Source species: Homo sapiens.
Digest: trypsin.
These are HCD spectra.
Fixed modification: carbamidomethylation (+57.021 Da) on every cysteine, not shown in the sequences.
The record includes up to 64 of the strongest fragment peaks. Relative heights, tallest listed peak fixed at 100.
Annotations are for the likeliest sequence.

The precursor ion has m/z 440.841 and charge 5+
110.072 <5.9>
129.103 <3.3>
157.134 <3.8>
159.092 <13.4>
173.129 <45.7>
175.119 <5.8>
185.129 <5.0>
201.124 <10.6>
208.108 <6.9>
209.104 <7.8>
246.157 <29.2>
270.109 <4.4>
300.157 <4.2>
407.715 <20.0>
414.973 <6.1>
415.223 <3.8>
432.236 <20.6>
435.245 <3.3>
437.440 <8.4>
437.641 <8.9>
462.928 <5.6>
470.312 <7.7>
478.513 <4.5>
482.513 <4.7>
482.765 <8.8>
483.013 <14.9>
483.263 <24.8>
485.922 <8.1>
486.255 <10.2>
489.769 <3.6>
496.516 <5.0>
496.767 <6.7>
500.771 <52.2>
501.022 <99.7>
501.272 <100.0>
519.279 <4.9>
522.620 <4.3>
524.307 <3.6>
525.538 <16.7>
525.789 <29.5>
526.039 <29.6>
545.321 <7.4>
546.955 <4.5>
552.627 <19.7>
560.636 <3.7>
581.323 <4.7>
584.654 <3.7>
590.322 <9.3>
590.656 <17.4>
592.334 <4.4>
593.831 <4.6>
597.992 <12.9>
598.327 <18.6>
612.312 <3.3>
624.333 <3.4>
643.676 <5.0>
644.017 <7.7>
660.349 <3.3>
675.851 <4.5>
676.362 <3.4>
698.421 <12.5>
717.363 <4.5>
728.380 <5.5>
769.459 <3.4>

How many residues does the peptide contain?
Number of residues: 19.

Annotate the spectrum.
175.119 → y1
246.157 → y2
432.236 → y3
545.321 → y4
660.349 → y5
717.363 → y6
407.715 → y7++
675.851 → y11++
597.992 → y15+++
643.676 → y16+++
201.124 → b2
462.928 → b12+++
552.627 → b15+++
590.322 → b16+++
208.108 → y3-NH3++
173.129 → a2
437.440 → parent-NH3^5
270.109 → PGD internal
110.072 → H immonium
159.092 → W immonium
437.641 → parent-NH3^5 M+1
590.656 → b16+++ M+1
598.327 → y15+++ M+1

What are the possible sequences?
TVAHLNTLKDRHPGDLWAR [0.99]